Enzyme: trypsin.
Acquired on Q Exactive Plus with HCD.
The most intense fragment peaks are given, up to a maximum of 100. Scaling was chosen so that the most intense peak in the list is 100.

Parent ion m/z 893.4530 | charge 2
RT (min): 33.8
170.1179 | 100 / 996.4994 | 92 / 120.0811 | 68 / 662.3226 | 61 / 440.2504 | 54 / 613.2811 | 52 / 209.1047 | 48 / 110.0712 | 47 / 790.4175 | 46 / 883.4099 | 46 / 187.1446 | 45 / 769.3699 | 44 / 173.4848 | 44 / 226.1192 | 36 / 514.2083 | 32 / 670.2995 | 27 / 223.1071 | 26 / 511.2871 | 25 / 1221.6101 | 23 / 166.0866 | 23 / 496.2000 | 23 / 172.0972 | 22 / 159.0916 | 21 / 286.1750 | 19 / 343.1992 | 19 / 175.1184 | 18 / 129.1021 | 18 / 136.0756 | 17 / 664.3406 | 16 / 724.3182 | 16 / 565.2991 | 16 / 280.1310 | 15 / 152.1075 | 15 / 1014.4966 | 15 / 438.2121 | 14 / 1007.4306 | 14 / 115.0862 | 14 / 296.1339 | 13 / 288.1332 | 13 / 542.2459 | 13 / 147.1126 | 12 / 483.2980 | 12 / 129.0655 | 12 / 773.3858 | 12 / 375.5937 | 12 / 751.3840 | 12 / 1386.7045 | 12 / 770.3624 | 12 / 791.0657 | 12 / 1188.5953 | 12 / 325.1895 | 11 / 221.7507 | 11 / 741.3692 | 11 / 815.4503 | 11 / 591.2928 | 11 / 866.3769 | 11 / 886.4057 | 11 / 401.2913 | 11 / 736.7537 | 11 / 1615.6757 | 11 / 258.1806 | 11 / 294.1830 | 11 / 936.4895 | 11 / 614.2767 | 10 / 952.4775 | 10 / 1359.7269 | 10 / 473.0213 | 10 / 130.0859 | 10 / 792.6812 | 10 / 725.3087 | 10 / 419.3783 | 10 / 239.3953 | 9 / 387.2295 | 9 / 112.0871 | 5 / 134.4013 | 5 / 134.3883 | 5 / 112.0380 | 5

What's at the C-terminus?
That is phenylalanine (F).

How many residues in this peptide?
The peptide has 17 residues.

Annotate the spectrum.
m/z 166.0866: y1 +F
m/z 223.1071: y2 +G
m/z 280.1310: y3 +G
m/z 565.2991: y5 +K[hydroxyisobutyryl]A
m/z 790.4175: y7 +PQ
m/z 209.1047: b2 +AH
m/z 296.1339: b3 +S
m/z 514.2083: b5 +SM
m/z 613.2811: b6 +V
m/z 670.2995: b7 +G
m/z 769.3699: b8 +V
m/z 883.4099: b9 +N
m/z 996.4994: b10 +L
m/z 1221.6101: b12 +PQ
m/z 773.3858: y7-17
m/z 1386.7045: y13-17
m/z 496.2000: b5-18
m/z 866.3769: b9-17
m/z 741.3692: a8
m/z 129.0655: int. AG
m/z 226.1192: int. PQ
m/z 258.1806: int. K[hydroxyisobutyryl]A-28
m/z 286.1750: int. K[hydroxyisobutyryl]A
m/z 325.1895: int. NLP
m/z 343.1992: int. QK[hydroxyisobutyryl]
m/z 440.2504: int. PQK[hydroxyisobutyryl]
m/z 511.2871: int. PQK[hydroxyisobutyryl]A
m/z 110.0712: H immonium
m/z 120.0811: F immonium

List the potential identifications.
AHSSMVGVNLPQK[hydroxyisobutyryl]AGGF
Conf.: high

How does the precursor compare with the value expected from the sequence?
Taking 893.4513 as the calculated m/z, the error equals +2.0 ppm.

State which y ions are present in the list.
y1, y2, y3, y5 and y7.